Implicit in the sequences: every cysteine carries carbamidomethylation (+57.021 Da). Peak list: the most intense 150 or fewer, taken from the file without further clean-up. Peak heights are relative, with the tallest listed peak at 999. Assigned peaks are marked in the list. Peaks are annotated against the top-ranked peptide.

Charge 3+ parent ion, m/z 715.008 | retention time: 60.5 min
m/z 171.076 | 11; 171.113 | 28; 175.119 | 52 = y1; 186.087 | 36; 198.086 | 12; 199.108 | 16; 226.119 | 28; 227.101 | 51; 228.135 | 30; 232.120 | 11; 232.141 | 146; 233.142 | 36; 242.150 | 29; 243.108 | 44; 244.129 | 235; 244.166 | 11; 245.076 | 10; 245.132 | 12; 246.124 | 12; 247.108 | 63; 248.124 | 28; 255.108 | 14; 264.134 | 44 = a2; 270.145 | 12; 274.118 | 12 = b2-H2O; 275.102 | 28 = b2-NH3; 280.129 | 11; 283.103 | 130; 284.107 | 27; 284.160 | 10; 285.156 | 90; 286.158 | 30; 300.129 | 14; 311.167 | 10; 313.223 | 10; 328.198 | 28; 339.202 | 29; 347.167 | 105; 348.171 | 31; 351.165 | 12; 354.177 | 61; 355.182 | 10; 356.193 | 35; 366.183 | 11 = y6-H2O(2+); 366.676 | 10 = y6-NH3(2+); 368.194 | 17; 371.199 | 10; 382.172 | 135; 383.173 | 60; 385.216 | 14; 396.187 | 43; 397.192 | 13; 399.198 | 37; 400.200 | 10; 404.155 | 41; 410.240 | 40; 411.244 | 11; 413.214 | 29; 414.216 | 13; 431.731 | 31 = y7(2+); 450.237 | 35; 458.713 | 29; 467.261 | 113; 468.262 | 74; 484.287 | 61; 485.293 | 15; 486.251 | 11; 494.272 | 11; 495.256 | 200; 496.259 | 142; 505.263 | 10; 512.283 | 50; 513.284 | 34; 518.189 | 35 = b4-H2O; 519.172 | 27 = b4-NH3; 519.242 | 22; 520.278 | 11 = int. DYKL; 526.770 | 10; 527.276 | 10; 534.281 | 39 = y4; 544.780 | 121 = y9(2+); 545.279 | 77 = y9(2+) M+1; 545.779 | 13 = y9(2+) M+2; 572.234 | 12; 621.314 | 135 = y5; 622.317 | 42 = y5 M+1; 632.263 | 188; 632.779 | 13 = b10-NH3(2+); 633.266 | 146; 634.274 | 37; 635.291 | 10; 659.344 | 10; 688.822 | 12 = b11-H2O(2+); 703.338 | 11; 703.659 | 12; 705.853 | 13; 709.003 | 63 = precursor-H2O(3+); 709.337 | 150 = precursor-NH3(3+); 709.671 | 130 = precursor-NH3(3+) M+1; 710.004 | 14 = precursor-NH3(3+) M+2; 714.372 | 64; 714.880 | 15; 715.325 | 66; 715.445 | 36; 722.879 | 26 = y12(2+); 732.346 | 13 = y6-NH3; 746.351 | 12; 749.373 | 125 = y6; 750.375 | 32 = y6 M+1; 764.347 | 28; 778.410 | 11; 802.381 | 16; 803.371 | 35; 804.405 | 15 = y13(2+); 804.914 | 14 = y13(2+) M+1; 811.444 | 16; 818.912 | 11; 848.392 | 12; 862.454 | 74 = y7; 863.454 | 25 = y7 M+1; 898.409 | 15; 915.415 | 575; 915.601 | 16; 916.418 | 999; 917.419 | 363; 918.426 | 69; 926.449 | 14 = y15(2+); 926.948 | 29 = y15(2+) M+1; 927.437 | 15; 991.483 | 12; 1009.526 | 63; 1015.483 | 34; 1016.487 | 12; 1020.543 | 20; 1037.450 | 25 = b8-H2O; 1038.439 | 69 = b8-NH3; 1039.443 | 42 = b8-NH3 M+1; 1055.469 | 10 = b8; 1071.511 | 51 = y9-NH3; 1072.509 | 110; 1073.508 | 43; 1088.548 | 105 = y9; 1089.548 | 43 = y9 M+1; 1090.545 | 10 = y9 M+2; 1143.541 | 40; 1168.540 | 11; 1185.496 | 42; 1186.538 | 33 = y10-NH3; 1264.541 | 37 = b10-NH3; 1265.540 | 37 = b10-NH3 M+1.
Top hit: QYEDYKLDPELQSACKR (confident)
Elemental formula: C92H143N25O32S; Matched intensity: 24%; Backbone bonds with an ion: 9 of 16; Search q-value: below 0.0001; Organism: Nematostella vectensis; Order taken from the database: Q1-Y2, E3-D4, K6-D8, P9-E10, A14-K16

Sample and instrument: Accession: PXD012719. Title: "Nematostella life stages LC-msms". Sampled organism(s): Nematostella vectensis. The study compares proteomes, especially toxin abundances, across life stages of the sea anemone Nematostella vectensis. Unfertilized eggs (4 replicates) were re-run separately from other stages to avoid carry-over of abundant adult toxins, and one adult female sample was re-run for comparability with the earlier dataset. The digest was prepared with trypsin. Spectra from Q Exactive, fragmentation method HCD.